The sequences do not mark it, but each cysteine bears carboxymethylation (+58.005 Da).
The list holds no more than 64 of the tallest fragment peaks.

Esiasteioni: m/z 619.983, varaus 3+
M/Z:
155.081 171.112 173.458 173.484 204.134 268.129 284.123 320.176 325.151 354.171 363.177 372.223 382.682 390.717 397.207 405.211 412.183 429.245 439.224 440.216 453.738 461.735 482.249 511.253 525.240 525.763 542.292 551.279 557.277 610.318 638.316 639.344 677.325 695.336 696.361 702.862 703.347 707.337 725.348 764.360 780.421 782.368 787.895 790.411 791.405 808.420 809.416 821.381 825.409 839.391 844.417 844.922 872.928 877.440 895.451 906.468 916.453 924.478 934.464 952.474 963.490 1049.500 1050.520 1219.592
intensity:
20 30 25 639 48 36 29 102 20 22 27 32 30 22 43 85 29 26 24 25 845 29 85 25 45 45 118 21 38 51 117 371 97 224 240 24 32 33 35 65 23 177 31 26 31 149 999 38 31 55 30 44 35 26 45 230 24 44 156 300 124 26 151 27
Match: IGP[+15.9949]P[+15.9949]GPSGISGPP[+15.9949]GPP[+15.9949]GPAGK (90%)
Theoretical neutral mass: 1856.9268 Da
Explained intensity: 78%
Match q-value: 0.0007
Source protein: Collagen type I alpha 2 chain (COL1A2, A0A8W4FM91)
Position in protein: 797-817
Species: Sus scrofa
Observed mass: 1856.927 Da
What each peak is: int(GP) (155.081), b2 (171.112), y2 (204.134), int(P[+15.9949]GP) (268.129), int(GP[+15.9949]P[+15.9949]) (284.123), y7^2 (320.176), int(GPP[+15.9949]G) (325.151), y4 (372.223), b4 (397.207), y9^2 (405.211), int(P[+15.9949]GPSG) (412.183), y5 (429.245), y10^2 (453.738), y11^2 (482.249), y12^2 (525.763), y6 (542.292), b6 (551.279), a7 (610.318), b7 (638.316), y7 (639.344), b8-H2O (677.325), b8 (695.336), y8 (696.361), y16^2 (702.862), a9 (780.421), y18^2 (787.895), b9-H2O (790.411), b9 (808.420), y9 (809.416), y19^2 (844.417), y19^2 13C (844.922), y20^2 (872.928), b10-H2O (877.440), b10 (895.451), y10 (906.468), a11 (924.478), b11-H2O (934.464), b11 (952.474), y11 (963.490), y12 (1050.520), b14 (1219.592)

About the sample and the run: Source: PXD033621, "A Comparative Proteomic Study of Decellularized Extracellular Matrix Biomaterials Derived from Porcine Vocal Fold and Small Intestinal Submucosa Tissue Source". Species: Sus scrofa. The sample: material: vocal fold; treatment: decellularized. Proteolysis: trypsin. The instrument was Orbitrap Fusion.